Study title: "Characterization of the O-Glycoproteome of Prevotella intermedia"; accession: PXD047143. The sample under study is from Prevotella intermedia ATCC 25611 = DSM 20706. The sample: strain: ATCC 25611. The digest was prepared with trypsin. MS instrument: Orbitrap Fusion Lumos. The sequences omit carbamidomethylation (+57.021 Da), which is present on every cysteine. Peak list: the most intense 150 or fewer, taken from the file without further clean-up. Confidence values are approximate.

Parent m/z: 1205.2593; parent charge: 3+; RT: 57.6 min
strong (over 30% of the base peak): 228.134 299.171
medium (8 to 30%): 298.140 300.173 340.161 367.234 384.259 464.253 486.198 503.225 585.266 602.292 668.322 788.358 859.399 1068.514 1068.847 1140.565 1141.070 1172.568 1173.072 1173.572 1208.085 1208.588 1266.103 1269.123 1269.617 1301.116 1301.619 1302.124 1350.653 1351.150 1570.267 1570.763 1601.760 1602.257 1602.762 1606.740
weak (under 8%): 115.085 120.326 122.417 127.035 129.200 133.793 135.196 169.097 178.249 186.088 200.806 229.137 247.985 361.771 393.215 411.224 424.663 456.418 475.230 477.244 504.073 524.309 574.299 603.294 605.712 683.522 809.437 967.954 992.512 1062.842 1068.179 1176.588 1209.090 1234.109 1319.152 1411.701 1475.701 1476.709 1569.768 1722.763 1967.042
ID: INALPAGNYVADAPAEIIVDMSHMQNEATLAM(+15.99)VK
Confidence in the match: high
Molecular formula: C156H253N41O51S3
Monoisotopic mass: 3612.7626 Da
Precursor mass error: -1.8 ppm
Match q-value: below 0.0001
Observed mass: 3612.756 Da
Residues the ladder does not order: I1-N2, P5-Y9, A11-D12, P14-D20, S22-Q25, N26-L30, M32-K34
Fragment matches:
- internal-PA, 169.10
- internal-NA, 186.09
- b2+, 228.13
- b2+ iso1, 229.14
- internal-PAE, 298.14
- b3+, 299.17
- b3+ iso1, 300.17
- internal-PAGN, 340.16
- y3+, 393.22
- internal-PAEI, 411.22
- y4+, 464.25
- internal-PAGNY, 503.23
- internal-PAEII, 524.31
- internal-PAGNYV, 602.29
- internal-PAGNYV iso1, 603.29
- y9+, 992.51
- y21-CH4SO++, 1140.57
- y21-CH4SO++ iso1, 1141.07
- y21++, 1172.57
- y21++ iso1, 1173.07
- y21++ iso2, 1173.57
- y22++, 1208.09
- y22++ iso1, 1208.59
- y22++ iso2, 1209.09
- y24-CH4SO++, 1269.12
- y24-CH4SO++ iso1, 1269.62
- y24++, 1301.12
- y24++ iso1, 1301.62
- y24++ iso2, 1302.12
- y25++, 1350.65
- y25++ iso1, 1351.15
- y13-CH4SO+, 1411.70
- y13+, 1475.70
- y13+ iso1, 1476.71
- y30-CH4SO++, 1569.77
- y30-CH4SO++ iso1, 1570.27
- y30-CH4SO++ iso2, 1570.76
- y30++, 1601.76
- y30++ iso1, 1602.26
- y30++ iso2, 1602.76
- y14+, 1606.74